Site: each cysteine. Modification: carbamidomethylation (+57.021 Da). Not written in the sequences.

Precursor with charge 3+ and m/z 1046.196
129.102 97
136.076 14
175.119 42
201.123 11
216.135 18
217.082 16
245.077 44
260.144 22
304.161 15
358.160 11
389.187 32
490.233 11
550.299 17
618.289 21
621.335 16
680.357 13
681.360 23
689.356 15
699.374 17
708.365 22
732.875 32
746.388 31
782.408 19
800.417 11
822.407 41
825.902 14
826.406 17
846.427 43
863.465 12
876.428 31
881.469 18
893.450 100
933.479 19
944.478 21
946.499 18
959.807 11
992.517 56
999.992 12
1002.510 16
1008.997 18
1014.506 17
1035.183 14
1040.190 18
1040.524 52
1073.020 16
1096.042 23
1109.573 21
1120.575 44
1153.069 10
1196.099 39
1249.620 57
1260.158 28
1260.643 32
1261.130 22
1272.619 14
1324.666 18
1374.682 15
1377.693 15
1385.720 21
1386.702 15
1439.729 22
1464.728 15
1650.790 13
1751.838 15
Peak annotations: 136.076 = immonium Y | 175.119 = y(1) | 201.123 = internal SI | 216.135 = internal KS | 217.082 = internal ES | 260.144 = b(2) | 304.161 = y(2) | 389.187 = b(3) | 490.233 = b(4) | 550.299 = y(4) | 618.289 = b(5) | 621.335 = y(5) | 680.357 = y(12)-H2O++ | 689.356 = y(12)++ | 708.365 = y(6) | 732.875 = y(13)++ | 746.388 = b(6) | 822.407 = y(7) | 825.902 = y(15)++ | 826.406 = y(15)++ 13C | 876.428 = y(16)++ | 893.450 = y(8) | 944.478 = b(16)++ | 946.499 = b(8) | 959.807 = y(25)+++ | 992.517 = y(9) | 999.992 = b(17)-H2O++ | 1002.510 = y(26)+++ | 1008.997 = b(17)++ | 1014.506 = y(18)++ | 1040.190 = precursor-H2O+++ | 1040.524 = precursor-NH3+++ | 1073.020 = b(18)++ | 1096.042 = y(19)++ | 1109.573 = b(9) | 1120.575 = y(10) | 1196.099 = y(21)++ | 1249.620 = y(11) | 1260.158 = y(22)++ | 1272.619 = b(10) | 1374.682 = y(24)++ | 1377.693 = y(12) | 1385.720 = b(11) | 1464.728 = y(13) | 1650.790 = y(15) | 1751.838 = y(16)
Shortlist:
* MKETQKSIYYITGESKEQVANSAFVER, confident, 99%
Modified residues: none
Bonds covered: 23 of 26
Source protein: Heat shock protein HSP 90-beta (HSP90AB1, P08238)
Location: 476-502
Taxon: Homo sapiens
Observed mass: 3135.566 Da
Residues whose order the peaks leave open: S7-I8, G13-E14, F24-V25

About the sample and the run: Sampled organism(s): Homo sapiens. Sample conditions: material: cell lysate; method: SILAC, Q Exactive; silac pair: MCF-10A vs MCF-7. The peptides result from digestion with trypsin. Fragmentation = HCD.